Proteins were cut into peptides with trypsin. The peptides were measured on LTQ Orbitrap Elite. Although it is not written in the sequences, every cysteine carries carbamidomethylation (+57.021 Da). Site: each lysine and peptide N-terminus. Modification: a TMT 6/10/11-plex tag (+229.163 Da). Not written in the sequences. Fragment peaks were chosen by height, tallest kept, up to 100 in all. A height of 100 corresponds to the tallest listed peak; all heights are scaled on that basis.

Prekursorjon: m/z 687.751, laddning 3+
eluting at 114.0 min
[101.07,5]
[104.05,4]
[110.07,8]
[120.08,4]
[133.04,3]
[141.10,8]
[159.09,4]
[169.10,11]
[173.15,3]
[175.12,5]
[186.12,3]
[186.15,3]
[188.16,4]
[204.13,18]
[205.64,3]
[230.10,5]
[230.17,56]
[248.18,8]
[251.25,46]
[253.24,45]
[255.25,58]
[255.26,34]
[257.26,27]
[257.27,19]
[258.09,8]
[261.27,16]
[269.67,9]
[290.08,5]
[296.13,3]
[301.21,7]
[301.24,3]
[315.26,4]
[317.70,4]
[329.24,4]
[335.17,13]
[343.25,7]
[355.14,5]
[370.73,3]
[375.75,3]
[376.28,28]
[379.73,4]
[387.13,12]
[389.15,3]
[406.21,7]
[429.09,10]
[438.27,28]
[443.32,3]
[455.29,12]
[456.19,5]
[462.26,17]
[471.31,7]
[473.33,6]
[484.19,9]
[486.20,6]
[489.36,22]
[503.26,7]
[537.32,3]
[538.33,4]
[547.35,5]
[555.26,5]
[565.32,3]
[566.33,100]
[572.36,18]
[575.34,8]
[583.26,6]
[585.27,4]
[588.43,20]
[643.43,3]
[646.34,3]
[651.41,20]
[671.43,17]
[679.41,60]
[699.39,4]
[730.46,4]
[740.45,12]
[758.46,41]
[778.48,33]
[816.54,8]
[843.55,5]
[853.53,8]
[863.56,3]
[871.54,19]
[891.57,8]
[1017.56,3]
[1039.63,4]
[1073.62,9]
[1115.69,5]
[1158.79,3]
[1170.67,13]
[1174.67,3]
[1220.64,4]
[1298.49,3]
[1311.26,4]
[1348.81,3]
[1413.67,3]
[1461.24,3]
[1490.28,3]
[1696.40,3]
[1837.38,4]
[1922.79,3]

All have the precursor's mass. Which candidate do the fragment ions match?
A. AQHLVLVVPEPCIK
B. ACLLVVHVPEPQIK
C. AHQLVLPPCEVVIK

AHQLVLPPCEVVIK, choice C.

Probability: 0.99
Peak labels: y1+ +K = 376.28, y2+ +I = 489.36, y3+ +V = 588.43, y5+ +EV = 816.54, y7+ +PC = 1073.62, y7++ = 537.32, y8+ +P = 1170.67, b1+ +A = 301.21, b2+ +H = 438.27, b3+ +Q = 566.33, b4+ +L = 679.41, b5+ +V = 778.48, b6+ +L = 891.57, a3+ = 538.33, a4+ = 651.41, a6+ = 863.56, internal-PPC = 355.14, internal-PCE = 387.13, internal-CEV = 389.15, internal-PPCE = 484.19, internal-PCEV = 486.20, internal-PPCEV = 583.26, internal-PCEVV = 585.27, immonium Q = 101.07, immonium H = 110.07, immonium C(cam) = 133.04, intact tag = 230.17